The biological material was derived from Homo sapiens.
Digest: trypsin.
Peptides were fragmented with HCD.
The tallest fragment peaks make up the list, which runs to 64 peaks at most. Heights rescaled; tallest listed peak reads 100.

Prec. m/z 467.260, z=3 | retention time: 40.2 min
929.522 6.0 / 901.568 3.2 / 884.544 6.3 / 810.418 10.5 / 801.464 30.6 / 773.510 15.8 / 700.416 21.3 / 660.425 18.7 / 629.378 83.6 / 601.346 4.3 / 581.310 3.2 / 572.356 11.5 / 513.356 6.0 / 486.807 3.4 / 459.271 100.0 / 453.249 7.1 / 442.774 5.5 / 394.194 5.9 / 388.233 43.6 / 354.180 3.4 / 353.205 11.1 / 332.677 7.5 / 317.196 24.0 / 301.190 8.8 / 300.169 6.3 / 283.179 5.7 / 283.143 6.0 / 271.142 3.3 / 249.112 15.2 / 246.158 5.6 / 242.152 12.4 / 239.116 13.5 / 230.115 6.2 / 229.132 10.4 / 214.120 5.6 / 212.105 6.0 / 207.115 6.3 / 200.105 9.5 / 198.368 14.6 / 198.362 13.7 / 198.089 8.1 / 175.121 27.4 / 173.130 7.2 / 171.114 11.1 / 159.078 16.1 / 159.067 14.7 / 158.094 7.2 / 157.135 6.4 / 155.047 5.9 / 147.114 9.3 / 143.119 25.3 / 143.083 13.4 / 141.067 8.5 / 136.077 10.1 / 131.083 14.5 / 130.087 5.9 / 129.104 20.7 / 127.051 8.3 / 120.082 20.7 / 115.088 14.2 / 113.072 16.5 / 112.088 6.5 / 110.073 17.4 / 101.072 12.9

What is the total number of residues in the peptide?
16 residues.

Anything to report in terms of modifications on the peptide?
No modifications to list.

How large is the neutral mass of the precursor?
1398.758 Da, which is the difference m/z − 1.00728 multiplied by 3.

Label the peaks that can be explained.
| m/z | ion |
|---|---|
| 101.07 | imm(Q) |
| 112.09 | imm(R-17) |
| 115.09 | int. AA-28 |
| 131.08 | a2 |
| 141.07 | b2-18 |
| 143.08 | int. AA |
| 143.12 | int. GI-28 |
| 158.09 | y1-17 |
| 159.08 | b2 |
| 171.11 | int. GI |
| 175.12 | y1 |
| 198.09 | b3-18 |
| 200.11 | int. AQ |
| 212.11 | int. QT-18 |
| 214.12 | int. AAA |
| 229.13 | y2-17 |
| 230.12 | int. QT |
| 242.15 | int. GIA |
| 246.16 | y2 |
| 271.14 | int. AAQ |
| 300.17 | y3-17 |
| 317.20 | y3 |
| 388.23 | y4 |
| 453.25 | b6-18 |
| 459.27 | y5 |
| 572.36 | y6 |
| 581.31 | b7-18 |
| 629.38 | y7 |
| 700.42 | y8 |
| 801.46 | y9 |
| 810.42 | b10-18 |
| 929.52 | y10 |

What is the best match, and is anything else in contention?
1) GTGIAAQTAGIAAAAR | 0.90

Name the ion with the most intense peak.
Peak at m/z 459.271, assigned y5: the last 5 residues (AAAAR), charge 1+.

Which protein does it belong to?
Small ribosomal subunit protein uS11m (MRPS11, P82912), residues 123 to 138.

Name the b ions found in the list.
b2.

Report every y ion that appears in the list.
y1, y2, y3, y4, y5, y6, y7, y8, y9 and y10.